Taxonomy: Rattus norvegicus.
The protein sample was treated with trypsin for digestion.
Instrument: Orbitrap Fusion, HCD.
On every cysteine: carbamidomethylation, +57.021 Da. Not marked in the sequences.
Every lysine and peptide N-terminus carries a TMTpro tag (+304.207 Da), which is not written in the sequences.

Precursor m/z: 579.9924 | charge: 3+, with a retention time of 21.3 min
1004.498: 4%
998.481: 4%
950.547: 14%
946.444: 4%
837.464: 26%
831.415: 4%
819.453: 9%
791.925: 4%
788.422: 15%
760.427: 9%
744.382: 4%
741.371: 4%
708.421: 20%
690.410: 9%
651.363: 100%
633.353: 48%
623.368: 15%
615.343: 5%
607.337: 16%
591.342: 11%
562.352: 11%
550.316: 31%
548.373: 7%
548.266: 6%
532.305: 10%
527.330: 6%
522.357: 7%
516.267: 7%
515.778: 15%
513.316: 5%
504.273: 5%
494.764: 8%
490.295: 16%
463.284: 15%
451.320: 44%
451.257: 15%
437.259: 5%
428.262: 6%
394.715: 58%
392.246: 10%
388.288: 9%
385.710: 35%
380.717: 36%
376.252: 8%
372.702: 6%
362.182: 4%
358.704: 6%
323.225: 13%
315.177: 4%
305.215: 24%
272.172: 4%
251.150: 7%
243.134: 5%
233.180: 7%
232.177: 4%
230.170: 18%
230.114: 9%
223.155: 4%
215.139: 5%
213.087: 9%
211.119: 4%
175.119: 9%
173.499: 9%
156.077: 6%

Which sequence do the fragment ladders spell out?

The precursor ion at m/z 579.9924 carries charge 3+, so its neutral mass is 1736.955 Da.

Take water plus a proton (19.018) as the start and read the y series from the C-terminus:
y1 451.320: +432.302 = K(+304.21)
y3 708.421: +257.101 = a gap, perhaps A + W, or C(+57.02) + P, or E + Q
y4 837.464: +129.043 = E
y5 950.547: +113.083 = L/I
End of the y ladder to MH+: 787.42 = residues not identified by this step

b ions, from the N-terminus, starting at a proton (1.007):
b1 392.246: +391.239 = S with the terminal +304.21
b2 463.284: +71.038 = A
b3 550.316: +87.032 = S
b4 651.363: +101.047 = T
b5 788.422: +137.059 = H

Combined: SASTHLE{257.101}K. These steps give only the mass of each gap. L = Leu or Ile.

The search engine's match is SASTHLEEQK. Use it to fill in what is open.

257.101: EQ, 257.101 by calculation
Whole peptide: calculated 1736.955 Da, measured 1736.955.

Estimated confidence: confident, 99%
Explained peaks:
mz,ion
215.139,LE-28 internal
223.155,HL-28 internal
243.134,LE internal
251.150,HL internal
305.215,whole tag
385.710,b_5-18^2+
392.246,b_1
394.715,b_5^2+
451.257,b_6^2+
451.320,y_1
463.284,b_2
515.778,b_7^2+
532.305,b_3-18
550.316,b_3
562.352,y_2-17
623.368,a_4
633.353,b_4-18
651.363,b_4
690.410,y_3-18
708.421,y_3
760.427,a_5
788.422,b_5
819.453,y_4-18
837.464,y_4
950.547,y_5